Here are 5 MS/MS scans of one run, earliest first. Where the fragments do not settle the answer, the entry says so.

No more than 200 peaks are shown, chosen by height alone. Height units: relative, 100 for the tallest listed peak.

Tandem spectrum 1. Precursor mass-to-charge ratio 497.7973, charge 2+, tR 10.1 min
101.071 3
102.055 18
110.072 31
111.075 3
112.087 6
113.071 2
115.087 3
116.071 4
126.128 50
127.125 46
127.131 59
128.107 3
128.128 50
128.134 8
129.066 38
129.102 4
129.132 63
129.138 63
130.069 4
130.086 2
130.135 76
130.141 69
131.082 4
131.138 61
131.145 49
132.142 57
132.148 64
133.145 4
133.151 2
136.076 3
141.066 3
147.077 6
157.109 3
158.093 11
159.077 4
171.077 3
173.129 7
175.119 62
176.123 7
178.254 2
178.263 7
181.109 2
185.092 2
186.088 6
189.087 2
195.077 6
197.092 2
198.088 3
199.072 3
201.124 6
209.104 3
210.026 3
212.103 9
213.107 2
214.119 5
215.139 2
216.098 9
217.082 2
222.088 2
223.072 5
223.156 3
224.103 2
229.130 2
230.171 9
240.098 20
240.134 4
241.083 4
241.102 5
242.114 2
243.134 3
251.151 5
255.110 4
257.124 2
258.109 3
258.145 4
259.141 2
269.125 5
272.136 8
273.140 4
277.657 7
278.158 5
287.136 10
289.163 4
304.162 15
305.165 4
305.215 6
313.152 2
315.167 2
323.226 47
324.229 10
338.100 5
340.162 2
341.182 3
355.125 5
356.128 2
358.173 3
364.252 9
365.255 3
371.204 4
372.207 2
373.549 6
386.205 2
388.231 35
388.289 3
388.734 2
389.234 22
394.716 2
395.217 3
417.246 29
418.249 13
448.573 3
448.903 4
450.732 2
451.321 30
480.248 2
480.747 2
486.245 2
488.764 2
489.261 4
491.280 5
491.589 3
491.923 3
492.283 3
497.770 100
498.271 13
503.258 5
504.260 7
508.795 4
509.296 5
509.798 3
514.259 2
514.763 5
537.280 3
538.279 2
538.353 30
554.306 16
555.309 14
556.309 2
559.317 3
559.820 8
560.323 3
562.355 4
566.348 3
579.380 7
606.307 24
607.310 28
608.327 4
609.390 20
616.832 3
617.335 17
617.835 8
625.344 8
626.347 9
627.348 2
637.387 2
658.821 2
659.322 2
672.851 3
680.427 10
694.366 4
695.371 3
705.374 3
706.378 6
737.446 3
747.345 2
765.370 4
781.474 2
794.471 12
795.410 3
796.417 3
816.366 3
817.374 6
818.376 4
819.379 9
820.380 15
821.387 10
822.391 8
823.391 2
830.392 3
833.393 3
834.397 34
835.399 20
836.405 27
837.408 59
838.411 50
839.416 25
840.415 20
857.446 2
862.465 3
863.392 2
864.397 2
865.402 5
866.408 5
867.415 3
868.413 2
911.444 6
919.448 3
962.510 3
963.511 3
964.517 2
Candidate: VTGGAASK[TMTpro] (0.85)
Annotated peaks: 126.128 = tag reporter, 127.125 = tag reporter, 127.131 = tag reporter, 128.128 = tag reporter, 128.134 = tag reporter, 129.132 = tag reporter, 129.138 = tag reporter, 130.135 = tag reporter, 130.141 = tag reporter, 131.138 = tag reporter, 131.145 = tag reporter, 132.142 = tag reporter, 132.148 = tag reporter, 133.145 = tag reporter, 133.151 = tag reporter, 173.129 = a2, 201.124 = b2, 240.134 = b3-H2O, 258.145 = b3, 305.215 = intact tag, 315.167 = b4, 386.205 = b5, 451.321 = y1, 538.353 = y2, 609.390 = y3, 680.427 = y4, 737.446 = y5, 794.471 = y6

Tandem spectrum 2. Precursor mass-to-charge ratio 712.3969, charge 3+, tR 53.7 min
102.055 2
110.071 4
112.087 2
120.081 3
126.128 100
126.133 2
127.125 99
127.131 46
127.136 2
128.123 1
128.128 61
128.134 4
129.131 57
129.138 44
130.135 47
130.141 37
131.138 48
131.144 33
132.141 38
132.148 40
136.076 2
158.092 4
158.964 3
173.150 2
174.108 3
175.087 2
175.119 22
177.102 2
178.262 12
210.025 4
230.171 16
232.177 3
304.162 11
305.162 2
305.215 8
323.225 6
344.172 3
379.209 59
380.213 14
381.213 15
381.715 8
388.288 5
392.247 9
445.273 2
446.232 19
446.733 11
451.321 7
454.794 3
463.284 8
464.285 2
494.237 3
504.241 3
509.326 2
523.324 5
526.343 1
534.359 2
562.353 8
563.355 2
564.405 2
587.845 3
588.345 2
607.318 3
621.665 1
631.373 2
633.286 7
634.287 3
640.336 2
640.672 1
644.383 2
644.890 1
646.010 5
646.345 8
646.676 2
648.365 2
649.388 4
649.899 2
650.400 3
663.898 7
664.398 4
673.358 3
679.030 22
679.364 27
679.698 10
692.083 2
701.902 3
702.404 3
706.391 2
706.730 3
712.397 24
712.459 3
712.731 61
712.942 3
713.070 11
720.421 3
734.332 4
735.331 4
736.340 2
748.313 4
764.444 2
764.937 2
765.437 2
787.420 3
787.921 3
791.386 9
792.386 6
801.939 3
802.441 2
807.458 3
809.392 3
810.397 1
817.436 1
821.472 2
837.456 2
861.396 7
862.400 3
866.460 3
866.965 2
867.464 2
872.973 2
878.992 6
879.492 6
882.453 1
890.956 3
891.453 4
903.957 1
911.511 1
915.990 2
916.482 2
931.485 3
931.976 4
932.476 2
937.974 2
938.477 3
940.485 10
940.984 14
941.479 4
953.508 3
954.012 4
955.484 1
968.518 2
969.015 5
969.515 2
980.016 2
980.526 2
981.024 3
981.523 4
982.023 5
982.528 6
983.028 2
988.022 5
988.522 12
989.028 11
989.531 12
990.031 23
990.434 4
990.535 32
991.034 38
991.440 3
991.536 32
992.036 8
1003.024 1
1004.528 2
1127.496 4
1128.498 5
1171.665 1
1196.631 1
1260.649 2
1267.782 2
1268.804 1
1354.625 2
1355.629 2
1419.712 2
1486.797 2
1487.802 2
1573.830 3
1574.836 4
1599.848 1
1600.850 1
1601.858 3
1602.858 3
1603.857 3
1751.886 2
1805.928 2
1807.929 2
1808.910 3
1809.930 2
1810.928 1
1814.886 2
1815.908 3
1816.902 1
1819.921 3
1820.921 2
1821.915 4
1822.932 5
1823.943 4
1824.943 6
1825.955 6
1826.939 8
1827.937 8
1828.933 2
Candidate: [TMTpro]-SAVSASSK[TMTpro]W[Oxidation]LDGFR (0.90)
Annotated peaks: 112.087 = Imm-R-NH3, 120.081 = Imm-F, 126.128 = tag reporter, 126.133 = tag reporter, 127.125 = tag reporter, 127.131 = tag reporter, 127.136 = tag reporter, 128.123 = tag reporter, 128.128 = tag reporter, 128.134 = tag reporter, 129.131 = tag reporter, 129.138 = tag reporter, 130.135 = tag reporter, 130.141 = tag reporter, 131.138 = tag reporter, 131.144 = tag reporter, 132.141 = tag reporter, 132.148 = tag reporter, 158.092 = y1-NH3, 175.119 = y1, 304.162 = y5^2, 305.215 = intact tag, 379.209 = y3, 380.213 = y3 M+1, 392.247 = b1, 445.273 = b2-H2O, 463.284 = b2, 464.285 = b2 M+1, 494.237 = y4, 534.359 = a3, 562.353 = b3, 563.355 = b3 M+1, 607.318 = y5, 631.373 = b4-H2O, 649.388 = b4, 663.898 = b8^2, 664.398 = b8^2 M+1, 702.404 = b5-H2O, 706.391 = parent-H2O^3, 706.730 = parent-H2O^3 M+1, 712.397 = parent^3, 720.421 = b5, 764.937 = b9^2, 765.437 = b9^2 M+1, 787.420 = y11^2, 787.921 = y11^2 M+1, 791.386 = y6-H2O, 792.386 = y6-H2O M+1, 807.458 = b6, 809.392 = y6, 810.397 = y6 M+1, 821.472 = b10^2, 878.992 = b11^2, 879.492 = b11^2 M+1, 1486.797 = y10, 1487.802 = y10 M+1, 1573.830 = y11, 1574.836 = y11 M+1

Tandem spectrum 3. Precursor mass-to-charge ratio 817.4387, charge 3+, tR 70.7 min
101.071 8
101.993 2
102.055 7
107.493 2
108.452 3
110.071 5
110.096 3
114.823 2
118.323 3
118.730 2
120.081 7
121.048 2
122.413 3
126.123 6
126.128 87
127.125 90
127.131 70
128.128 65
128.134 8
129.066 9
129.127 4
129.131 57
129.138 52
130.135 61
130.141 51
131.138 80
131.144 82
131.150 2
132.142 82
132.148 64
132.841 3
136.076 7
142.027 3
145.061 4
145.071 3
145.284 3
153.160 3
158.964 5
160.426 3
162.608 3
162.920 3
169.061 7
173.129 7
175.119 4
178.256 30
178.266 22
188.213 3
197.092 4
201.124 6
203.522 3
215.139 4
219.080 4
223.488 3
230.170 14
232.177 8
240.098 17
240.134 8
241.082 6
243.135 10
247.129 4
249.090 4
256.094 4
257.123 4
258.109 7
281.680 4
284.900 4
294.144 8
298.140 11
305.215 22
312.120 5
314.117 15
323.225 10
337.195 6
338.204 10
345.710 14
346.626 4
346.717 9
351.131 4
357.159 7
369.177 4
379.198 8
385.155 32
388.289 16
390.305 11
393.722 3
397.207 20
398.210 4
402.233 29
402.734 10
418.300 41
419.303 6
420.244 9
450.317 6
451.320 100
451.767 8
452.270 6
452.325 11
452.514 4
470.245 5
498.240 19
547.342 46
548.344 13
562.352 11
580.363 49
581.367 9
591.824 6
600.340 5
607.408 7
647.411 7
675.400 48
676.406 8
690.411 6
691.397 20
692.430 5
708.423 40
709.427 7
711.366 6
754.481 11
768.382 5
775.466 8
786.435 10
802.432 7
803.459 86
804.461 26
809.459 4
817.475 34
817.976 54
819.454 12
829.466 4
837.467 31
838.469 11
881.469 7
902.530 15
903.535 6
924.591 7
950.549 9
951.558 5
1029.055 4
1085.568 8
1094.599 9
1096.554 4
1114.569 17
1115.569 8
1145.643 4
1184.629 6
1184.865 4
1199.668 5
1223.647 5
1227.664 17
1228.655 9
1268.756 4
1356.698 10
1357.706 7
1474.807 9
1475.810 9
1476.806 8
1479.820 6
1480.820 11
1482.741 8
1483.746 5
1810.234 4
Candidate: [TMTpro]-LEQQVD[Dehydrated]DLEGSLEQEK[TMTpro] (0.45) / [TMTpro]-LEQQVDD[Dehydrated]LEGSLEQEK[TMTpro] (0.45)
Too few site-determining ions to place the modification firmly.
Annotated peaks, assuming the first: 101.071 = Imm-Q, 102.055 = Imm-E, 126.123 = tag reporter, 126.128 = tag reporter, 127.125 = tag reporter, 127.131 = tag reporter, 128.128 = tag reporter, 128.134 = tag reporter, 129.127 = tag reporter, 129.131 = tag reporter, 129.138 = tag reporter, 130.135 = tag reporter, 130.141 = tag reporter, 131.138 = tag reporter, 131.144 = tag reporter, 131.150 = tag reporter, 132.142 = tag reporter, 132.148 = tag reporter, 145.061 = internal-GS, 173.129 = internal-SL-CO, 197.092 = internal-VD[Dehydrated], 201.124 = internal-SL, 215.139 = internal-LE-CO, 240.098 = internal-EQ-H2O, 243.135 = internal-LE, 257.123 = internal-QQ, 258.109 = internal-EQ, 281.680 = y2-H2O^2, 305.215 = intact tag, 312.120 = internal-VD[Dehydrated]D, 345.710 = y3-H2O^2, 390.305 = a1, 418.300 = b1, 419.303 = b1 M+1, 451.320 = y1, 452.325 = y1 M+1, 547.342 = b2, 548.344 = b2 M+1, 562.352 = y2-H2O, 580.363 = y2, 581.367 = y2 M+1, 647.411 = a3, 675.400 = b3, 676.406 = b3 M+1, 690.411 = y3-H2O, 691.397 = y3-NH3, 708.423 = y3, 709.427 = y3 M+1, 775.466 = a4, 786.435 = b4-NH3, 803.459 = b4, 804.461 = b4 M+1, 819.454 = y4-H2O, 837.467 = y4, 838.469 = y4 M+1, 902.530 = b5, 903.535 = b5 M+1, 950.549 = y5, 951.558 = y5 M+1, 1094.599 = y7, 1096.554 = b7-H2O, 1114.569 = b7, 1115.569 = b7 M+1, 1199.668 = a8, 1223.647 = y8, 1227.664 = b8, 1356.698 = b9, 1357.706 = b9 M+1, 1482.741 = b11-H2O, 1483.746 = b11-H2O M+1

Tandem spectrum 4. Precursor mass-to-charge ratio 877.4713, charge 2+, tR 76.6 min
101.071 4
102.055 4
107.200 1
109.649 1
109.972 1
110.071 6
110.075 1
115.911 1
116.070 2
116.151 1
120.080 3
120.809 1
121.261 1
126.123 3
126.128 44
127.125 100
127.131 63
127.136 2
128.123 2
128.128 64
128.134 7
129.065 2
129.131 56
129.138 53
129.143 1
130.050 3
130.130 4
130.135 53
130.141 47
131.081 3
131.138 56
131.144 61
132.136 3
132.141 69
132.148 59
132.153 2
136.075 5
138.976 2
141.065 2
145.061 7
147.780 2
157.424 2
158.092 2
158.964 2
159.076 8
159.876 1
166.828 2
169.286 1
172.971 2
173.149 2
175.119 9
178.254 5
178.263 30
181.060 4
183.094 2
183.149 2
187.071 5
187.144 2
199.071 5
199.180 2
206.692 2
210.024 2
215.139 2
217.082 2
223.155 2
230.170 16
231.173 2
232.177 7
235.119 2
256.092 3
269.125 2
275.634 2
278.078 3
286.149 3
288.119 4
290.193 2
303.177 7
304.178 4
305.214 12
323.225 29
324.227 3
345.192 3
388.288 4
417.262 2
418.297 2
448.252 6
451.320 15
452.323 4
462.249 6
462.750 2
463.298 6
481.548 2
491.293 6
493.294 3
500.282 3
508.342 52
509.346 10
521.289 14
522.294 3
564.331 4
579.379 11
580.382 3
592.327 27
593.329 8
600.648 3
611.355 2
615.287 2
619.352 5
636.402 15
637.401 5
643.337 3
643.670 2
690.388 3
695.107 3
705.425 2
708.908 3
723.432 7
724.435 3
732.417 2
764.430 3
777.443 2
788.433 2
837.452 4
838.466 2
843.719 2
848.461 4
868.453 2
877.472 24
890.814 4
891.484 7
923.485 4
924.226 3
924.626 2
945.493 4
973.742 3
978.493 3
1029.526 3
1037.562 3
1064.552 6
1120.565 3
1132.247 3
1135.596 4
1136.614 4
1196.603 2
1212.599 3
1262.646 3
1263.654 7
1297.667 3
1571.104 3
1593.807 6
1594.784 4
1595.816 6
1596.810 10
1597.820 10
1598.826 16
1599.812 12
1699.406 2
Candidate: [TMTpro]-WQAFQAVVSEQR as its M+1 isotope (0.35) / [TMTpro]-WQAFQ[Deamidated]AVVSEQR (0.30)
The extra dalton could be deamidation or an isotope peak.
Annotated peaks, assuming the first: 101.071 = Imm-Q, 102.055 = Imm-E, 120.080 = Imm-F, 126.123 = tag reporter, 126.128 = tag reporter, 127.125 = tag reporter, 127.131 = tag reporter, 127.136 = tag reporter, 128.123 = tag reporter, 128.128 = tag reporter, 128.134 = tag reporter, 129.131 = tag reporter, 129.138 = tag reporter, 129.143 = tag reporter, 130.130 = tag reporter, 130.135 = tag reporter, 130.141 = tag reporter, 131.138 = tag reporter, 131.144 = tag reporter, 132.136 = tag reporter, 132.141 = tag reporter, 132.148 = tag reporter, 132.153 = tag reporter, 158.092 = y1-NH3, 175.119 = y1, 286.149 = y2-NH3, 303.177 = y2, 305.214 = intact tag, 463.298 = a1, 491.293 = b1, 619.352 = b2, 690.388 = b3, 788.433 = y7, 837.452 = b4, 868.453 = parent-NH3^2, 1262.646 = y11, 1263.654 = y11 M+1

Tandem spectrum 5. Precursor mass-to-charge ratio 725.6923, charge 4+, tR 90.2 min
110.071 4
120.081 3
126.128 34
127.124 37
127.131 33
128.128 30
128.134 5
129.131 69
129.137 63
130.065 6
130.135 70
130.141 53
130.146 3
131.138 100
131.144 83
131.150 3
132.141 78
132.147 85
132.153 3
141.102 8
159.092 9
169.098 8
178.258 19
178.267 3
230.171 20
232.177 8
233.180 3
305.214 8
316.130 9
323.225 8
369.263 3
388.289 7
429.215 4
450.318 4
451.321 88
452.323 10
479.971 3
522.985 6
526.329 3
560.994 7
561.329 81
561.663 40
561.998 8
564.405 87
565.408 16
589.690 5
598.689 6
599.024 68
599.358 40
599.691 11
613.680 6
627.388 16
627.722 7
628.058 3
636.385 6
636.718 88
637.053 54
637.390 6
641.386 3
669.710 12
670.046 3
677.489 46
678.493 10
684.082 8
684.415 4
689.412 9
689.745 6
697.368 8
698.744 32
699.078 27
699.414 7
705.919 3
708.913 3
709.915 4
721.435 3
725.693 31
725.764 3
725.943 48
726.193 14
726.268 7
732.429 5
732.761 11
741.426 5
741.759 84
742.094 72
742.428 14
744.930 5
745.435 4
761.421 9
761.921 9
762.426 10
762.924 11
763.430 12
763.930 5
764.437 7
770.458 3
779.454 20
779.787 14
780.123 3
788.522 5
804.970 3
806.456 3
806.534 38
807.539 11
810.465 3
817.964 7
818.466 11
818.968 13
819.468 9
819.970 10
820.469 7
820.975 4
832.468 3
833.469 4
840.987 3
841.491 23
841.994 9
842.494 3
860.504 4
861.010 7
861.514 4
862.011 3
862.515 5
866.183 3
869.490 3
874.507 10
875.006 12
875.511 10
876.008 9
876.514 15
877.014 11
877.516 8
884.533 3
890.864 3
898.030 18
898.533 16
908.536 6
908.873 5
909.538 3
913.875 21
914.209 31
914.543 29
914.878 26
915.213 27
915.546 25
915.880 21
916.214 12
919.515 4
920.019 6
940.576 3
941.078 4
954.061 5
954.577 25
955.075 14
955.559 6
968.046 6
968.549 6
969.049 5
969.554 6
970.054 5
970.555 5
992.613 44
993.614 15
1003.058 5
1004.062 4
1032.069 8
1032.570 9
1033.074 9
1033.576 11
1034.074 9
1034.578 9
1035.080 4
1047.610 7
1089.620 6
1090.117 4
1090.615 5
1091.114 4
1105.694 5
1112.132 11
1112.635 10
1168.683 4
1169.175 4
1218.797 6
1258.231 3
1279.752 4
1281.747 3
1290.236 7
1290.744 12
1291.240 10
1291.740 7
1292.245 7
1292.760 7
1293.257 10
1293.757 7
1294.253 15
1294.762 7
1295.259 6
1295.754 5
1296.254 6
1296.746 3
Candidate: [TMTpro]-K[TMTpro]N[Ammonia-loss]NGK[TMTpro]EDLIWEILK[TMTpro] (0.35) / [TMTpro]-K[TMTpro]NN[Ammonia-loss]GK[TMTpro]EDLIWEILK[TMTpro] (0.35)
Too few site-determining ions to place the modification firmly.
Annotated peaks, assuming the first: 126.128 = tag reporter, 127.124 = tag reporter, 127.131 = tag reporter, 128.128 = tag reporter, 128.134 = tag reporter, 129.131 = tag reporter, 129.137 = tag reporter, 130.135 = tag reporter, 130.141 = tag reporter, 130.146 = tag reporter, 131.138 = tag reporter, 131.144 = tag reporter, 131.150 = tag reporter, 132.141 = tag reporter, 132.147 = tag reporter, 132.153 = tag reporter, 159.092 = Imm-W, 305.214 = intact tag, 316.130 = internal-WE, 369.263 = b1^2, 429.215 = internal-IWE, 451.321 = y1, 452.323 = y1 M+1, 479.971 = b5^3, 522.985 = b6^3, 561.329 = b7^3, 561.663 = b7^3 M+1, 561.998 = b7^3 M+2, 564.405 = y2, 565.408 = y2 M+1, 599.024 = b8^3, 599.358 = b8^3 M+1, 599.691 = b8^3 M+2, 636.718 = b9^3, 637.053 = b9^3 M+1, 637.390 = b9^3 M+2, 677.489 = y3, 678.493 = y3 M+1, 689.412 = y12^3, 689.745 = y12^3 M+1, 698.744 = b10^3, 699.078 = b10^3 M+1, 699.414 = b10^3 M+2, 721.435 = parent-NH3^4, 725.693 = parent^4, 725.943 = parent^4 M+1, 726.193 = parent^4 M+2, 741.759 = b11^3, 742.094 = b11^3 M+1, 742.428 = b11^3 M+2, 779.454 = b12^3, 779.787 = b12^3 M+1, 780.123 = b12^3 M+2, 788.522 = y4-H2O, 806.534 = y4, 807.539 = y4 M+1, 841.491 = b7^2, 841.994 = b7^2 M+1, 842.494 = b7^2 M+2, 898.030 = b8^2, 898.533 = b8^2 M+1, 954.577 = b9^2, 955.075 = b9^2 M+1, 992.613 = y5, 993.614 = y5 M+1, 1047.610 = b10^2, 1105.694 = y6, 1112.132 = b11^2, 1112.635 = b11^2 M+1, 1168.683 = b12^2, 1169.175 = b12^2 M+1

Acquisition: Source organism: Mus musculus. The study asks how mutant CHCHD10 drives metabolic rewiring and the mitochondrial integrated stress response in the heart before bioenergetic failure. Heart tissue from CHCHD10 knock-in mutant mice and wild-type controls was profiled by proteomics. Proteins were subjected to digestion with trypsin. Spectra from Orbitrap Fusion Lumos, fragmentation method HCD.